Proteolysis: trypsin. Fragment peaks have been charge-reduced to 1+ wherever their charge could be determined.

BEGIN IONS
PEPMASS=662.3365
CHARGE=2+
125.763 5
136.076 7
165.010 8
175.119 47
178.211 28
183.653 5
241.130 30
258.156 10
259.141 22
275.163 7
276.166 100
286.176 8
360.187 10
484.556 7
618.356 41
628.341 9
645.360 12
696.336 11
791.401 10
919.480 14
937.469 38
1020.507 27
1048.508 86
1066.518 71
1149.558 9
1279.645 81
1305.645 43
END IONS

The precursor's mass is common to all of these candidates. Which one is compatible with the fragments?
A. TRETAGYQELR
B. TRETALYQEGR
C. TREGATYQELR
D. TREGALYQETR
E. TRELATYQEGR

The answer is D. Totals of matched b and y ions: 5 for A, 5 for B, 5 for C, 10 for D and 5 for E.

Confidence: 0.99
Peaks accounted for:
- y1, 175.119
- y2, 276.166
- y5, 696.336
- y8, 937.469
- y9, 1066.518
- b2, 258.156
- b6, 628.341
- b7, 791.401
- b9, 1048.508
- b10, 1149.558
- y2-NH3, 259.141
- b2-NH3, 241.130
- a9, 1020.507
- immonium Y, 136.076